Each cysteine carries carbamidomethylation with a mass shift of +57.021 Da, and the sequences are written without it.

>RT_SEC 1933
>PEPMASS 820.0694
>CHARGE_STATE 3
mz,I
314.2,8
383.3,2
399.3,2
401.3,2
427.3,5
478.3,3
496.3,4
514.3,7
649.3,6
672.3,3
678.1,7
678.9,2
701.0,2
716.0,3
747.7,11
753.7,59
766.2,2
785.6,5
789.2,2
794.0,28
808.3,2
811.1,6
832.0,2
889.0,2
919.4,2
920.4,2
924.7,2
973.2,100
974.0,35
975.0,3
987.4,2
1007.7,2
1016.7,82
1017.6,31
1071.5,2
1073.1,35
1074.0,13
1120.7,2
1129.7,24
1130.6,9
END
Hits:
  TVLLSPANDFYIHPEDGADEVR (0.90)
PTMs: none; Elemental formula: C109H164N28O37; Calculated monoisotopic mass: 2457.1812 Da; Error: +2.1 ppm; Matched intensity: 67%; Cleavages seen: 7 of 21; Precursor neutral mass: 2457.186 Da; Residues whose order the peaks leave open: T1-V2, N8-H13, P14-R22
Marked peaks: [(987.4, "y9+"), (889.0, "y15++"), (924.7, "y16++"), (973.2, "y17++"), (1016.7, "y18++"), (678.1, "y18+++"), (1073.1, "y19++"), (1129.7, "y20++"), (753.7, "y20+++"), (314.2, "b3+"), (427.3, "b4+"), (514.3, "b5+"), (496.3, "b5-H2O+"), (747.7, "y20-H2O+++ or y20-NH3+++")]

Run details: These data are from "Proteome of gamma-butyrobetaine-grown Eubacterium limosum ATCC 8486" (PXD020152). Taxon: Eubacterium limosum. Recorded for this sample: strain: ATCC 8486; genome: CP019962.1; material: cells; treatment: gamma-butyrobetaine as growth substrate; dose: 50 mM; medium: defined anaerobic low salt medium. The proteins had been digested by trypsin. Data acquired on Orbitrap Fusion. MS2 resolution: low (0.5 m/z tolerance).